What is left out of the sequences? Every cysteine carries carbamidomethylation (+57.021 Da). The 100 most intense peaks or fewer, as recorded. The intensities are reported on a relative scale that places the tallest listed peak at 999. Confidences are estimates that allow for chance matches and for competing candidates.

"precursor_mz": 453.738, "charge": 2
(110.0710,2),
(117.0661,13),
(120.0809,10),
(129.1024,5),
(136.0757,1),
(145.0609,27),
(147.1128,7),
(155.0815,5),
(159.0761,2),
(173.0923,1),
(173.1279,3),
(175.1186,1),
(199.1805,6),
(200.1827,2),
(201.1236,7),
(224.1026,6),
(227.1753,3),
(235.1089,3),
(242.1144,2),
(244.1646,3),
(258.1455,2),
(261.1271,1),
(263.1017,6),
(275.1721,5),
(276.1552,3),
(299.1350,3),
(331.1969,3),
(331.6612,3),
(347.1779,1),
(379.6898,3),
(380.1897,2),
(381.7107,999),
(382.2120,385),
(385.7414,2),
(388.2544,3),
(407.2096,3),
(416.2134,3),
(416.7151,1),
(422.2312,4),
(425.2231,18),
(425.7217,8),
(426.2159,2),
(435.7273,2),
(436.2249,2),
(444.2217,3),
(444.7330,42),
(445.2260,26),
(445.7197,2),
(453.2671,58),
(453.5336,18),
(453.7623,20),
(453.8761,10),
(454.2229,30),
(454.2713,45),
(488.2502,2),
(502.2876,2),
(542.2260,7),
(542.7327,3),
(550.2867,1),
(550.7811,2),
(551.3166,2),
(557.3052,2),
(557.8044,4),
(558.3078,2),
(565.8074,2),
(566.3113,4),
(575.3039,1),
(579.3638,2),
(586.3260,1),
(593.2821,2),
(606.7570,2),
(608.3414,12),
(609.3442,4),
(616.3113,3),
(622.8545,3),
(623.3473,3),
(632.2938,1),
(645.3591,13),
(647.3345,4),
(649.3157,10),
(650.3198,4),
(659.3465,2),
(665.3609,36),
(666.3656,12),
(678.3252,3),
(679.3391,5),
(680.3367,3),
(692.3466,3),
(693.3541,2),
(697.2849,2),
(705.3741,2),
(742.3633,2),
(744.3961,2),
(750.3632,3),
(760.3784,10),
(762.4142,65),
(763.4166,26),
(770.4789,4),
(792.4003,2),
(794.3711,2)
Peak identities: a2 117.0661, y1-H2O 129.1024, imm Y 136.0757, b2 145.0609, y1 147.1128, internal-PG 155.0815, y2-NH3 201.1236, b3-H2O 224.1026, b3 242.1144, y3-NH3 258.1455, y3 275.1721, b4 299.1350, y8 2+ 381.7107, y8 2+ iso1 382.2120, y4 388.2544, y9 2+ 425.2231, y9 2+ iso1 425.7217, parent-H2O 2+ 444.7330, parent-NH3 2+ 445.2260, internal-PGGYL 488.2502, y5 551.3166, y6 608.3414, y6 iso1 609.3442, y7 665.3609, y7 iso1 666.3656, y8 762.4142, y8 iso1 763.4166
Matches:
1. GSPGGYLGAK, probability 90%
Modified residues: none
Chemical formula: C40H63N11O13
Explained intensity: 82%
Order not fixed by the main ion series: G8-A9

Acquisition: Experimental condition: run type: standard. Fragmentation = HCD. No biological sample was used; the peptides were synthesised.